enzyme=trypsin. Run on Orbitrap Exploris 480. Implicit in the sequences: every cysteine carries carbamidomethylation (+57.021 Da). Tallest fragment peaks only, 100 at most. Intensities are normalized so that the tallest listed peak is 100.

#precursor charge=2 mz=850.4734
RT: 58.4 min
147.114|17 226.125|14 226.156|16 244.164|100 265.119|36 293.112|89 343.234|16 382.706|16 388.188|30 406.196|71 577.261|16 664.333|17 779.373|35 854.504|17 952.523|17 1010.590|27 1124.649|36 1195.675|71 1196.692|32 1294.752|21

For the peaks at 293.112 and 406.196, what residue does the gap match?
Gap: 113.084 | Match: leucine or isoleucine (L/I) | Residue mass: 113.084

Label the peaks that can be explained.
147.114,y1
244.164,y2
343.234,y3
854.504,y8
1010.590,y10
1124.649,y11
1195.675,y12
1294.752,y13
293.112,b2
406.196,b3
226.156,y2-H2O
388.188,b3-H2O
265.119,a2

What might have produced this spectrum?
EYLVANGVQAQALVPK
Posterior probability: 0.99
Next best: none

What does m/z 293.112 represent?
m/z 293.112 corresponds to b2, i.e. the first 2 residues (EY), charge 1+.

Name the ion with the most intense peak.
m/z 244.164 corresponds to y2, i.e. the last 2 residues (PK), charge 1+.

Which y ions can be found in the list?
y1, y2, y3, y8, y10, y11, y12 and y13.